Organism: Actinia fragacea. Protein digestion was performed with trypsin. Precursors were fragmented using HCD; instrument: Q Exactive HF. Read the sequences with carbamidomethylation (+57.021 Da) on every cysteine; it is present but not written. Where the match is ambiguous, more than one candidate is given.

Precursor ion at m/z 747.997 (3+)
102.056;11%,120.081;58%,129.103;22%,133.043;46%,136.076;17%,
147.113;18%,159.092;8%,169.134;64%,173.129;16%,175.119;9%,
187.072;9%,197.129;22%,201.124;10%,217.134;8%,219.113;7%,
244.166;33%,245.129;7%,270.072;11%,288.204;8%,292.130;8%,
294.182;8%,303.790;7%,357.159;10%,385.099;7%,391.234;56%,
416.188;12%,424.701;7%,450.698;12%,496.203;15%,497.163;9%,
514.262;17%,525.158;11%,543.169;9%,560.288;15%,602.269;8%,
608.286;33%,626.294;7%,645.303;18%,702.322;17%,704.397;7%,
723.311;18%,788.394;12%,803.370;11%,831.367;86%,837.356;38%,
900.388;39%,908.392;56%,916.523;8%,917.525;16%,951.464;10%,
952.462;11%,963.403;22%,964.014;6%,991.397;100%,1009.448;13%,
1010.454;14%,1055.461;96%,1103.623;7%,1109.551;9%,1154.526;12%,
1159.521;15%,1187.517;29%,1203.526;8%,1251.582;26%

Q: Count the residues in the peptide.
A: 19 residues.

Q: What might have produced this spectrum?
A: LREDMGECPVFANDGCPFK, 0.99

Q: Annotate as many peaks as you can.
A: 102.056 imm E, 120.081 imm F, 129.103 y1-H2O, 133.043 imm C(cam), 147.113 y1, 169.134 internal PV-CO, 187.072 internal GE, 197.129 internal PV, 217.134 internal PF-CO, 219.113 internal FA, 245.129 internal PF, 294.182 y2, 357.159 internal CPV, 391.234 y3, 416.188 b7++, 496.203 b8++, 514.262 b4, 608.286 y5, 626.294 y11++, 645.303 b5, 702.322 b6, 723.311 y6, 803.370 a7, 831.367 b7, 837.356 y7, 908.392 y8, 963.403 a8, 991.397 b8, 1055.461 y9, 1154.526 y10, 1159.521 a10, 1187.517 b10, 1251.582 y11

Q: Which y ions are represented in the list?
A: y1, y2, y3, y5, y6, y7, y8, y9, y10 and y11.

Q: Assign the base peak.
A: m/z 991.397: b8, the first 8 residues (LREDMGEC), charge 1+.

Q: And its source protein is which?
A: heme oxygenase (biliverdin-producing) (LOC116298139, A0A6P8I4I4, Actinia tenebrosa), residues 175 to 193.

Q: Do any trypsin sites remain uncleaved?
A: Yes; the enzyme missed 1, after R2.